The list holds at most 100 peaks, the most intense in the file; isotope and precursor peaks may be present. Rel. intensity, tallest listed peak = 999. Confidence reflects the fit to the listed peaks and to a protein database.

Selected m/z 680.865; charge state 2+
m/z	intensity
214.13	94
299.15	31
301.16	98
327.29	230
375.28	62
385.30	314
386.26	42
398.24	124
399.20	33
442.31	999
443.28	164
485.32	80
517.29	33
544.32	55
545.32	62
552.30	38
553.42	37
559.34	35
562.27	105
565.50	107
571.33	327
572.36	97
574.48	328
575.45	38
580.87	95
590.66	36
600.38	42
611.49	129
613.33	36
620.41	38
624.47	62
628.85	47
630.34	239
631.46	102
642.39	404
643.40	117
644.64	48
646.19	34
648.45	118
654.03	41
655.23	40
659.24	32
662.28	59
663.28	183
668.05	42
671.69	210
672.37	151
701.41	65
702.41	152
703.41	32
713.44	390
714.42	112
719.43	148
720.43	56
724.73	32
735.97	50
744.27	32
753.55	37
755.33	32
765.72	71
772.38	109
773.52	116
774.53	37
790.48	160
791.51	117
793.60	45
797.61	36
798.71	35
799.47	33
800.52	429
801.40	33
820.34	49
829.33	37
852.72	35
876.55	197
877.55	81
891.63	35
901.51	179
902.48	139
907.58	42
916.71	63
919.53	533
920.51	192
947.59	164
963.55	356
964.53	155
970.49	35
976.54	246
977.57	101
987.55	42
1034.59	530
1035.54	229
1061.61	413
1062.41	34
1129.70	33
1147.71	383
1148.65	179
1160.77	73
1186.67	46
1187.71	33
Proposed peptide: NVIASYAAEGPLR
Reliability: 0.99
Other contenders: none in contention
Mods: none
Elemental formula: C60H97N17O19
Matched intensity: 69%
Bonds covered: 10 of 12
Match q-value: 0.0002
Precursor neutral mass: 1359.715 Da
Stretches of unproven order: N1-V2, P11-L12
Ion assignments: 214.13 (b2) | 327.29 (b3) | 385.30 (y3) | 386.26 (y3 13C) | 398.24 (b4) | 399.20 (b4 13C) | 442.31 (y4) | 443.28 (y4 13C) | 485.32 (b5) | 565.50 (y11-H2O^2) | 571.33 (y5) | 572.36 (y5 13C) | 574.48 (y11^2) | 620.41 (a6) | 630.34 (b6-H2O) | 631.46 (b6-H2O 13C) | 642.39 (y6) | 643.40 (y6 13C) | 648.45 (b6) | 701.41 (b7-H2O) | 702.41 (b7-NH3) | 703.41 (b7-NH3 13C) | 713.44 (y7) | 714.42 (y7 13C) | 719.43 (b7) | 720.43 (b7 13C) | 772.38 (b8-H2O) | 773.52 (b8-NH3) | 774.53 (b8-NH3 13C) | 790.48 (b8) | 876.55 (y8) | 877.55 (y8 13C) | 901.51 (b9-H2O) | 919.53 (b9) | 920.51 (b9 13C) | 963.55 (y9) | 964.53 (y9 13C) | 976.54 (b10) | 977.57 (b10 13C) | 1034.59 (y10) | 1035.54 (y10 13C) | 1129.70 (y11-H2O) | 1147.71 (y11) | 1148.65 (y11 13C) | 1186.67 (b12) | 1187.71 (b12 13C)

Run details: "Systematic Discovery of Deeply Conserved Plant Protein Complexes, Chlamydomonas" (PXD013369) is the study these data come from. The sample analysed here came from Chlamydomonas reinhardtii. Sample details: run type: fraction series; strain: UTEX 2337 (cell wall-less); material: whole cells; extract: nuclear extract (CelLytic PN kit); method: size exclusion fractionation (BioSep-SEC-s4000), Orbitrap Fusion; fraction: 27. Digested with trypsin. Low-resolution MS/MS; allow 0.5 m/z on fragment masses.